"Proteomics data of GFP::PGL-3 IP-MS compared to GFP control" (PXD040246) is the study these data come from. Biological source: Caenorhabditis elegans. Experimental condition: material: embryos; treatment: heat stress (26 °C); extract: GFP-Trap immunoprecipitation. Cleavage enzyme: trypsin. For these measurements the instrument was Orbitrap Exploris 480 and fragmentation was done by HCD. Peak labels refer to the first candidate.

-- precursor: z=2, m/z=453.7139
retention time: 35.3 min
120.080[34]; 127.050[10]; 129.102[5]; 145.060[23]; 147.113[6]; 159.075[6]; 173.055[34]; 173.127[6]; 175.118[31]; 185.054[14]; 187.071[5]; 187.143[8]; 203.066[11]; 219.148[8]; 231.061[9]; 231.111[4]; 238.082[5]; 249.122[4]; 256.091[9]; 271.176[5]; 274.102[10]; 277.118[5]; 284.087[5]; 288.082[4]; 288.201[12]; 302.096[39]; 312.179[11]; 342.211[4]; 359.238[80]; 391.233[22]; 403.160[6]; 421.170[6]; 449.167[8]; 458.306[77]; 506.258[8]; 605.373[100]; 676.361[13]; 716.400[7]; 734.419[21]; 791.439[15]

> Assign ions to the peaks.
120.080 Imm-F, 129.102 y1-H2O, 147.113 y1, 203.066 a2, 231.061 b2, 288.082 b3, 391.233 y3, 506.258 y4, 676.361 y6

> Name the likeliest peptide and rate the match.
DDGIDPFK
Estimated confidence: 0.98

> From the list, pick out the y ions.
y1, y3, y4 and y6.

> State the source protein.
WD_REPEATS_REGION domain-containing protein (npp-23, Q17872), residues 69 to 76.

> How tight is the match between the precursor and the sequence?
That is an error of +0.2 ppm, since the calculated m/z is 453.7138.